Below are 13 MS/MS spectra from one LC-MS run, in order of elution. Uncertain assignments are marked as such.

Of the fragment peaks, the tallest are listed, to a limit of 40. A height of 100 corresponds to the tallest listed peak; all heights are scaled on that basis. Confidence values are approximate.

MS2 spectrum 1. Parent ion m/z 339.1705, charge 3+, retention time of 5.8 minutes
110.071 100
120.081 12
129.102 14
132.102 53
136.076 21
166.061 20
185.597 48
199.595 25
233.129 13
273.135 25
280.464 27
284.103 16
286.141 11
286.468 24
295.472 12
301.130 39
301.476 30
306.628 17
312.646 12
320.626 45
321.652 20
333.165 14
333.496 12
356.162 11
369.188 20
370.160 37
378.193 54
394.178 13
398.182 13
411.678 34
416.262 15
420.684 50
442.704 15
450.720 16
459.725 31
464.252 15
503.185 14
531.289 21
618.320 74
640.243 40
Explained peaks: 132.102 [y1 +L]; 416.262 [y3 +RQ]; 531.289 [y4 +D]; 618.320 [y5 +S]; 378.193 [y6++ +H]; 459.725 [y7++ +Y]; 398.182 [b3 +PYH]; 199.595 [b3++]; 442.704 [b7++]; 369.188 [y6-H2O++]; 450.720 [y7-H2O++]; 370.160 [b6-NH3++]; 233.129 [a2]; 333.165 [prec-H2O+++]; 333.496 [prec-NH3+++]; 273.135 [internal-YH-CO]; 301.130 [internal-YH]; 503.185 [internal-YHSD]; 110.071 [immonium H]; 136.076 [immonium Y]
Hits:
* PYHSDRQL - near certain
PTMs: none; Theoretical neutral mass: 1014.4883 Da; Cleavages seen: 6 of 7; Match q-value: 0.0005; Protein's organism: Homo sapiens; Stretches of unproven order: R6-Q7

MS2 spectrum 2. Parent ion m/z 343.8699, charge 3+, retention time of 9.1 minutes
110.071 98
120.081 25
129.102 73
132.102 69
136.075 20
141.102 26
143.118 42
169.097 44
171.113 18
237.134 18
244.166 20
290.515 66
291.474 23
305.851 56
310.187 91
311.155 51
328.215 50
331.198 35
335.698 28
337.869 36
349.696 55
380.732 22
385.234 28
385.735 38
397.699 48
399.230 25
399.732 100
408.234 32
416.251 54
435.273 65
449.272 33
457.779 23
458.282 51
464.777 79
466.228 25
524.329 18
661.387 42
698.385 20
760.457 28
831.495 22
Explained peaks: 132.102 [y1 +L]; 524.329 [y4 +RHV]; 661.387 [y5 +H]; 331.198 [y5++]; 760.457 [y6 +V]; 380.732 [y6++]; 831.495 [y7 +A]; 416.251 [y7++]; 464.777 [y8++ +P]; 310.187 [y8+++]; 171.113 [a2]; 337.869 [prec-H2O+++]; 698.385 [internal-PAVHRH]; 110.071 [immonium H]
Hits:
* TPAVHRHVL - near certain
PTMs: none; Theoretical neutral mass: 1028.5879 Da; Cleavages seen: 6 of 8; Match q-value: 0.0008; Protein's organism: Homo sapiens; Stretches of unproven order: R6-V8

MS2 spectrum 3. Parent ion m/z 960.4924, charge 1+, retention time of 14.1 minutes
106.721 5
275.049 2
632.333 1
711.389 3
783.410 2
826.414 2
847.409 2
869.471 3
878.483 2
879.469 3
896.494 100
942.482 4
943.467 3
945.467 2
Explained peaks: 896.494 [prec-CH4SO]; 942.482 [prec-H2O]; 943.467 [prec-NH3]
Hits:
* APSRNGM(ox)VL - toss-up

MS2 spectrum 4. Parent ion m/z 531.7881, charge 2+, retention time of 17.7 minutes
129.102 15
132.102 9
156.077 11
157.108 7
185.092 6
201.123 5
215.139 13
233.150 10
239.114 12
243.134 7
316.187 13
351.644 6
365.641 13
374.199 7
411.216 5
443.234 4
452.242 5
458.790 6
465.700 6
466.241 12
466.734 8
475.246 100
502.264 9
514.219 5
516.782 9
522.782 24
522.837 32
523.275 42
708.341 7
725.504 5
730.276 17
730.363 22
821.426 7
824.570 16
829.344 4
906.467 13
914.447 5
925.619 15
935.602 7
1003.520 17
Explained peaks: 132.102 [y1 +L]; 316.187 [y3 +PS]; 906.467 [y8]; 374.199 [b6++]; 466.241 [b8++ +PS]; 201.123 [y2-H2O]; 730.363 [b6-NH3]; 914.447 [b8-NH3]; 522.782 [prec-H2O++]; 523.275 [prec-NH3++]
Hits:
* RPRYSSPSL - very likely
PTMs: none; Theoretical neutral mass: 1061.5618 Da; Cleavages seen: 3 of 8; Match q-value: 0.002; Protein's organism: Homo sapiens; Stretches of unproven order: P2-S6, P7-S8

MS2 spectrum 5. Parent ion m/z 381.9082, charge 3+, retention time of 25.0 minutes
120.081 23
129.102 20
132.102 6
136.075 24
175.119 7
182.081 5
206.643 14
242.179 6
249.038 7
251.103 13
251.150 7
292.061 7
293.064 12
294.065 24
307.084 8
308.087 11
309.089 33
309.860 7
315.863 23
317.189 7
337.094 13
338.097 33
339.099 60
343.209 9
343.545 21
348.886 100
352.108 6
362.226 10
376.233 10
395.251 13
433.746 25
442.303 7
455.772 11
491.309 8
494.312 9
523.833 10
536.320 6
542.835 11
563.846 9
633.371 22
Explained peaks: 536.320 [y4]; 633.371 [y5 +P]; 317.189 [y5++]; 494.312 [y8++ +VRV]; 206.643 [b3++ +RVR]; 120.081 [b2-NH3++]; 395.251 [b3-NH3]; 455.772 [b7-NH3++]; 376.233 [prec-NH3+++]; 136.075 [immonium Y]
Hits:
* RVRVPYRVV - near certain
PTMs: none; Theoretical neutral mass: 1142.7036 Da; Cleavages seen: 4 of 8; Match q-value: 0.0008; Protein's organism: Homo sapiens; Stretches of unproven order: V2-R3, Y6-V9

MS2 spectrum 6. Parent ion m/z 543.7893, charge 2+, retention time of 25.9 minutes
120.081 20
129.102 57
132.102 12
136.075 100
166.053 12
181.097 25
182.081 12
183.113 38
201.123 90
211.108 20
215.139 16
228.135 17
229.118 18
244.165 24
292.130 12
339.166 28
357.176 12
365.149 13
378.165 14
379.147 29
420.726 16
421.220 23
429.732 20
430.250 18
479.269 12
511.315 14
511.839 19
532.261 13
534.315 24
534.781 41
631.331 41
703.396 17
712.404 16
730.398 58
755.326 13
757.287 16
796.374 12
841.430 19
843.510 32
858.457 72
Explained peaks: 182.081 [y1 +Y]; 532.261 [y4 +RGH]; 631.331 [y5 +V]; 730.398 [y6 +V]; 858.457 [y7 +Q]; 429.732 [y7++]; 479.269 [y8++ +V]; 229.118 [b2 +EV]; 357.176 [b3 +Q]; 841.430 [y7-NH3]; 421.220 [y7-NH3++]; 211.108 [b2-H2O]; 339.166 [b3-H2O]; 201.123 [a2]; 534.781 [prec-H2O++]; 228.135 [internal-VQ]; 136.075 [immonium Y]
Hits:
* EVQVVRGHY - near certain
PTMs: none; Theoretical neutral mass: 1085.5618 Da; Cleavages seen: 6 of 8; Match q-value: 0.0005; Stretches of unproven order: R6-H8

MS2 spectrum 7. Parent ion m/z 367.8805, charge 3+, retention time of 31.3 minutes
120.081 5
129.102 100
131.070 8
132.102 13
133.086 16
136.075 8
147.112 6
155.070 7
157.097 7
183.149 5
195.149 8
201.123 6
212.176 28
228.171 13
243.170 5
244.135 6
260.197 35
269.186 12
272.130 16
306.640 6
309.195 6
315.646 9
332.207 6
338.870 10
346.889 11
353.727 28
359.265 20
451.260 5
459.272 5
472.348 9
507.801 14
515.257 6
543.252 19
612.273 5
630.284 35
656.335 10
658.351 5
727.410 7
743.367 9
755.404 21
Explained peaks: 132.102 [y1 +L]; 260.197 [y2 +K]; 359.265 [y3 +V]; 472.348 [y4 +L]; 459.272 [y8++]; 507.801 [y9++ +P]; 338.870 [y9+++]; 515.257 [b5]; 630.284 [b6 +D]; 315.646 [b6++]; 743.367 [b7 +L]; 243.170 [y2-NH3]; 612.273 [b6-H2O]; 306.640 [b6-H2O++]; 157.097 [a2]; 543.252 [internal-PRSSD]; 656.335 [internal-PRSSDL]
Hits:
* SPRSSDLVKL - near certain
PTMs: none; Theoretical neutral mass: 1100.6190 Da; Cleavages seen: 7 of 9; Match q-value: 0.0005; Protein's organism: Homo sapiens; Stretches of unproven order: R3-S5

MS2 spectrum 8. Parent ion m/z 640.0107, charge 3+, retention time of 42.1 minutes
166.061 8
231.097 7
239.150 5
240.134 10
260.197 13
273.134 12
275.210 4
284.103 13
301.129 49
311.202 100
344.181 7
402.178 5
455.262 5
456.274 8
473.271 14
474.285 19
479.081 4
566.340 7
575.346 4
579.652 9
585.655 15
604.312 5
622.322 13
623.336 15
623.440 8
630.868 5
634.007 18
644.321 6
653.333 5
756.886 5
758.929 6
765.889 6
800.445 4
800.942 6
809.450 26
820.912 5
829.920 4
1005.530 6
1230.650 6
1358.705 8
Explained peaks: 260.197 [y2 +KL]; 758.929 [y13++]; 809.450 [y14++ +T]; 585.655 [y15+++ +H]; 301.129 [b2 +YH]; 402.178 [b3 +T]; 653.333 [b11++]; 765.889 [b13++ +PQ]; 829.920 [b14++ +Q]; 800.445 [y14-H2O++]; 800.942 [y14-NH3++]; 756.886 [b13-H2O++]; 820.912 [b14-H2O++]; 273.134 [a2]; 634.007 [prec-H2O+++]; 344.181 [internal-TEI]; 474.285 [internal-VFAR]
Hits:
* YHTEIVFARTSPQQKL - very likely
PTMs: none; Theoretical neutral mass: 1917.0108 Da; Cleavages seen: 6 of 15; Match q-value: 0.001; Protein's organism: Homo sapiens; Stretches of unproven order: E4-S11, P12-Q13, K15-L16

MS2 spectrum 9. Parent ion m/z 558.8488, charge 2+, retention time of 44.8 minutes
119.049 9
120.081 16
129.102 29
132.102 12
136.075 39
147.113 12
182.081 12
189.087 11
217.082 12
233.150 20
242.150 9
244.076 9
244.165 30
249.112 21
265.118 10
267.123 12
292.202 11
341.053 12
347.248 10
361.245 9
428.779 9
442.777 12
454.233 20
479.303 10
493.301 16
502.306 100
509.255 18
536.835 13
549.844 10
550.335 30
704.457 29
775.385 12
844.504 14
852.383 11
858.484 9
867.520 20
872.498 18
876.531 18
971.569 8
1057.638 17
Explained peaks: 132.102 [y1 +L]; 233.150 [y2 +T]; 361.245 [b6++]; 442.777 [b7++ +Y]; 493.301 [b8++ +T]; 704.457 [b6-NH3]; 867.520 [b7-NH3]; 549.844 [prec-H2O++]; 550.335 [prec-NH3++]; 136.075 [immonium Y]
Hits:
* RVRPLVYTL - very likely
PTMs: none; Theoretical neutral mass: 1115.6815 Da; Cleavages seen: 3 of 8; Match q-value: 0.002; Protein's organism: Homo sapiens; Stretches of unproven order: R1-V6

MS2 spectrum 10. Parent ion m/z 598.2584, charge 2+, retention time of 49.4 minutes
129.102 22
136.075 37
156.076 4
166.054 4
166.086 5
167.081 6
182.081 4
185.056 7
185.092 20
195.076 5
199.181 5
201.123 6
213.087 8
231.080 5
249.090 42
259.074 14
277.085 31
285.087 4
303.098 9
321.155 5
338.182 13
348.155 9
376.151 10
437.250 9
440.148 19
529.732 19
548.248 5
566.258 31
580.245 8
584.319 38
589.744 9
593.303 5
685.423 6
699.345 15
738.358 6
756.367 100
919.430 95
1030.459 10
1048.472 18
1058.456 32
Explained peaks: 182.081 [y1 +Y]; 338.182 [y2 +R]; 437.250 [y3 +V]; 584.319 [y4 +F]; 699.345 [y5 +D]; 756.367 [y6 +G]; 919.430 [y7 +Y]; 1048.472 [y8 +E]; 277.085 [b2 +M(ox)E]; 440.148 [b3 +Y]; 321.155 [y2-NH3]; 738.358 [y6-H2O]; 1030.459 [y8-H2O]; 213.087 [b2-CH4SO]; 259.074 [b2-H2O]; 376.151 [b3-CH4SO]; 249.090 [a2]; 566.258 [prec-CH4SO++]; 589.744 [prec-NH3++]; 136.075 [immonium Y]
Hits:
* M(ox)EYGDFVRY - near certain
PTMs: oxidation on M1; Theoretical neutral mass: 1194.5016 Da; Cleavages seen: 8 of 8; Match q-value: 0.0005; Protein's organism: Homo sapiens; Stretches of unproven order: none

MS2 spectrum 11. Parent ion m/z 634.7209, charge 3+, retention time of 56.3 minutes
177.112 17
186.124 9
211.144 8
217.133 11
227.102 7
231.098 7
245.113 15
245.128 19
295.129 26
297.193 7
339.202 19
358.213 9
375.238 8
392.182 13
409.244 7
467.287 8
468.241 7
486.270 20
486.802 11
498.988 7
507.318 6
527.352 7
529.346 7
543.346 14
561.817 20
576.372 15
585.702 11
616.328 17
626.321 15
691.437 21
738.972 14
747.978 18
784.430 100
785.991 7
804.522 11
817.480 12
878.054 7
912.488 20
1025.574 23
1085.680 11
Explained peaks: 295.129 [y2 +FE]; 817.480 [y7]; 409.244 [y7++]; 585.702 [y15+++]; 486.802 [b8++]; 1085.680 [b9 +I]; 543.346 [b9++]; 691.437 [b12++ +PAK]; 747.978 [b13++ +I]; 804.522 [b14++ +I]; 878.054 [b15++ +F]; 738.972 [b13-H2O++]; 297.193 [internal-PAK]
Hits:
* FGKIIRKEIPAKIIFE - very likely
PTMs: none; Theoretical neutral mass: 1901.1502 Da; Cleavages seen: 7 of 15; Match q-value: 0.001; Protein's organism: Homo sapiens; Stretches of unproven order: G2-E8, P10-K12

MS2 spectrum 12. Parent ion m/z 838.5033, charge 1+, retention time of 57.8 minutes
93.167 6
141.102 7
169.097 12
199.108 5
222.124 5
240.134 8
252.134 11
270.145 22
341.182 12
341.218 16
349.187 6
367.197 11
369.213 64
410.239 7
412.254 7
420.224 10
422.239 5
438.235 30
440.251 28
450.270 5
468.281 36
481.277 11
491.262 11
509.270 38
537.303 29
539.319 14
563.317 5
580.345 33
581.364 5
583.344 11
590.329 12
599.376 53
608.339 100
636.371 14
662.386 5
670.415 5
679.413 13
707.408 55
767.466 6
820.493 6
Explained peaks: 599.376 [y6]; 670.415 [y7 +A]; 767.466 [y8 +P]; 169.097 [b2 +AP]; 240.134 [b3 +A]; 438.235 [b5 +PT]; 509.270 [b6 +A]; 608.339 [b7 +V]; 707.408 [b8 +V]; 581.364 [y6-H2O]; 420.224 [b5-H2O]; 491.262 [b6-H2O]; 590.329 [b7-H2O]; 141.102 [a2]; 410.239 [a5]; 481.277 [a6]; 580.345 [a7]; 679.413 [a8]; 820.493 [prec-H2O]; 199.108 [internal-PT]; 252.134 [internal-APT-H2O]; 270.145 [internal-APT]; 341.182 [internal-APTA]; 367.197 [internal-PAPT]; 369.213 [internal-PTAV]; 468.281 [internal-PTAVV]; 537.303 [internal-PAPTAV]
Hits:
* APAPTAVVL - near certain
PTMs: none; Theoretical neutral mass: 837.4960 Da; Cleavages seen: 7 of 8; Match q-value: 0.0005; Protein's organism: Homo sapiens; Stretches of unproven order: P4-T5

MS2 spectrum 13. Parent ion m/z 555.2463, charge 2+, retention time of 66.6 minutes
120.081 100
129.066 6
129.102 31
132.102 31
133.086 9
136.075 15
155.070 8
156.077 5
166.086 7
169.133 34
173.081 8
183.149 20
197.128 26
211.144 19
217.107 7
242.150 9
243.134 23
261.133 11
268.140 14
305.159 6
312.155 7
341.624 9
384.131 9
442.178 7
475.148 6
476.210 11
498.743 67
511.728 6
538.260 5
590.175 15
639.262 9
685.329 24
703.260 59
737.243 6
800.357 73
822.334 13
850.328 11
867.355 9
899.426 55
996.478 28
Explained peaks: 132.102 [y1 +L]; 211.144 [b2 +IP]; 703.260 [b6]; 850.328 [b7 +F]; 242.150 [y2-H2O]; 243.134 [y2-NH3]; 639.262 [b6-CH4SO]; 183.149 [a2]; 822.334 [a7]; 475.148 [internal-PM(ox)DD]; 590.175 [internal-PM(ox)DDD]; 737.243 [internal-PM(ox)DDDF]; 120.081 [immonium F]
Hits:
* IPM(ox)DDDFQL - near certain
PTMs: oxidation on M3; Theoretical neutral mass: 1108.4747 Da; Cleavages seen: 4 of 8; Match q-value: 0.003; Protein's organism: Homo sapiens; Stretches of unproven order: I1-P2, M3-D6

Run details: The sample was prepared from Homo sapiens. The study tests how the acetonitrile concentration used to elute MHC class I ligands from C18 cartridges changes which ligands are recovered, including modified peptides and allele-specific ligands. Immunoprecipitated MHC eluates from one cell line lysate were split and eluted with 5%, 20%, 35%, 50% acetonitrile or a sequential mix. The data also support a new MHC class I ligand prediction algorithm. The peptides were measured without protease digestion. MS/MS on Q Exactive, fragmentation by HCD.